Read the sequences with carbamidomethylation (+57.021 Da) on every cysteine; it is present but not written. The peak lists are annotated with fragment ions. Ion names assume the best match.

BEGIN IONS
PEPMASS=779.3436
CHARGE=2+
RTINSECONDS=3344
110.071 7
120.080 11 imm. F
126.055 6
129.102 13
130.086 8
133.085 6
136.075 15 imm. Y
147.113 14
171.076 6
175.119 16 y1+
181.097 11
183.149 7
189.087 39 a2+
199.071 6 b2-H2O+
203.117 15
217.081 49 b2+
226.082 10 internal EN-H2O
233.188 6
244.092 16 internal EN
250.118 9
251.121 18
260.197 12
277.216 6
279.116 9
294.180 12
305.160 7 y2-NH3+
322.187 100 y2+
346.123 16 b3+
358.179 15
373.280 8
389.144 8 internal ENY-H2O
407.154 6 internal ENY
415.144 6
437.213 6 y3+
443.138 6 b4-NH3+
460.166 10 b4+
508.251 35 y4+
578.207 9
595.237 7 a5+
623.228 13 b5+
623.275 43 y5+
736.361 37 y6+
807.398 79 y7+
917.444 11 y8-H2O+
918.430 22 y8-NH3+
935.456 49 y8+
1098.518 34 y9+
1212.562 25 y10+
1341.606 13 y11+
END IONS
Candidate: SEENYQALDADFR
Confidence: confident, 99%
Modifications: none; Formula: C66H96N18O26; Precursor mass error: -1.1 ppm; Explained intensity: 77%; Protein: Cell division cycle 5-like protein (CDC5L, Q99459); Order taken from the database: S1-E2

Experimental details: Organism of origin: Homo sapiens. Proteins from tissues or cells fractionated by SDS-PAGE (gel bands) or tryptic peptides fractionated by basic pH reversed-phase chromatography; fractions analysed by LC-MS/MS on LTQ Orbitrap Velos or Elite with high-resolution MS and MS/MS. The sample: clinical group: histologically normal; time: adult; material: B cells; extract: basic reversed-phase peptide fractionation; method: basic reversed-phase fractionation, LTQ Orbitrap Elite; fraction: 19. For these spectra the fragmentation method was HCD.